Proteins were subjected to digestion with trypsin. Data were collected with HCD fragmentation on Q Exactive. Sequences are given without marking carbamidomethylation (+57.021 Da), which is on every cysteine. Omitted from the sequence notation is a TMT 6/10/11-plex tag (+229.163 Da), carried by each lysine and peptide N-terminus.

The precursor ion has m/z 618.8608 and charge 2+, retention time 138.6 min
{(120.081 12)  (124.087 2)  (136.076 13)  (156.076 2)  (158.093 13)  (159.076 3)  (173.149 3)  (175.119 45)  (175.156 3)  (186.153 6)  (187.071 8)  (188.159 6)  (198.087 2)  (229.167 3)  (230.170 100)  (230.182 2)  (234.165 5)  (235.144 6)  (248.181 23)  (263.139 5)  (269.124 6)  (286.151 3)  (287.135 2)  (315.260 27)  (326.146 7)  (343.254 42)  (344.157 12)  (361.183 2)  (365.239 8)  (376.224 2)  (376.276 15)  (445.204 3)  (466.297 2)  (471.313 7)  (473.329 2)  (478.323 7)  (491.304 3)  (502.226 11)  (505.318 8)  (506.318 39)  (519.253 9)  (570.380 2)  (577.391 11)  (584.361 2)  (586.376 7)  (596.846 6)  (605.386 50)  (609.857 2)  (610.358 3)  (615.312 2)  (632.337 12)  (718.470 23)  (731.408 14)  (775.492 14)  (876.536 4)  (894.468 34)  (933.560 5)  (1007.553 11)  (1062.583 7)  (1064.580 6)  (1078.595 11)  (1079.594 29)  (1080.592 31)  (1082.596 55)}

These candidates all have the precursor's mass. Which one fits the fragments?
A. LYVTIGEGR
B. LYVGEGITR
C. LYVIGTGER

C
Matches (b and y ions) = 10 for A, 8 for B and 13 for C.

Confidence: almost certain
Annotation:
| m/z | ion |
|---|---|
| 175.119 | y1 |
| 361.183 | y3 |
| 519.253 | y5 |
| 632.337 | y6 |
| 731.408 | y7 |
| 894.468 | y8 |
| 343.254 | b1 |
| 506.318 | b2 |
| 605.386 | b3 |
| 718.470 | b4 |
| 775.492 | b5 |
| 876.536 | b6 |
| 933.560 | b7 |
| 158.093 | y1-NH3 |
| 286.151 | y2-H2O |
| 287.135 | y2-NH3 |
| 344.157 | y3-NH3 |
| 445.204 | y4-NH3 |
| 502.226 | y5-NH3 |
| 615.312 | y6-NH3 |
| 315.260 | a1 |
| 478.323 | a2 |
| 577.391 | a3 |
| 609.857 | precursor-H2O²⁺ |
| 159.076 | int GT |
| 187.071 | int GE |
| 235.144 | int YV-CO |
| 263.139 | int YV |
| 376.224 | int YVI |
| 136.076 | immonium Y |
| 230.170 | tag ion |
| 610.358 | precursor-H2O²⁺ 13C |